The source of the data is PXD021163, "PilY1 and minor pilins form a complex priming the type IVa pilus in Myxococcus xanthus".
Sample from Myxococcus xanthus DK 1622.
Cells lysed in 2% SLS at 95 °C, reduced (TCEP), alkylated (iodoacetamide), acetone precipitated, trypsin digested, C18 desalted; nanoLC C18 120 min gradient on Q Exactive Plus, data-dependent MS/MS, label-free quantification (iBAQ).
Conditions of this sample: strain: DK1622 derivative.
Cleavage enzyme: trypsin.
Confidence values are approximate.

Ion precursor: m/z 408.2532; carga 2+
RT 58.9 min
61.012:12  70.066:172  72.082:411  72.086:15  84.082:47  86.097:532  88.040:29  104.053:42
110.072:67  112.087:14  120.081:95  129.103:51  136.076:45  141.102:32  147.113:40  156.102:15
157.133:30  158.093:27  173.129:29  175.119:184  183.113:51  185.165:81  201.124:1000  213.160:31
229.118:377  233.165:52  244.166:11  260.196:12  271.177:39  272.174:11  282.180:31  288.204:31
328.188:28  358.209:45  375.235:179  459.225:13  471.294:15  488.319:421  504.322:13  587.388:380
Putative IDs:
  DLVLSLR: very strong, 99%
Modified residues: none | Molecular formula: C36H66N10O11 | Precursor mass error: +0.7 ppm | Intensity explained: 81% | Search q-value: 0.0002 | Protein match: von Willebrand factor type A domain protein (MXAN_0776, Q1DE81) | Organism: Myxococcus xanthus | Precursor neutral mass: 814.492 Da | Order not fixed by the main ion series: D1-L2
Matched peaks:
| m/z | ion |
|---|---|
| 175.119 | y1 |
| 288.204 | y2 |
| 375.235 | y3 |
| 488.319 | y4 |
| 587.388 | y5 |
| 229.118 | b2 |
| 328.188 | b3 |
| 158.093 | y1-NH3 |
| 271.177 | y2-NH3 |
| 358.209 | y3-NH3 |
| 471.294 | y4-NH3 |
| 88.040 | a1 |
| 201.124 | a2 |
| 185.165 | int. LV-CO |
| 213.160 | int. LV |
| 72.082 | V immonium |
| 86.097 | L/I immonium |
| 112.087 | R-NH3 immonium |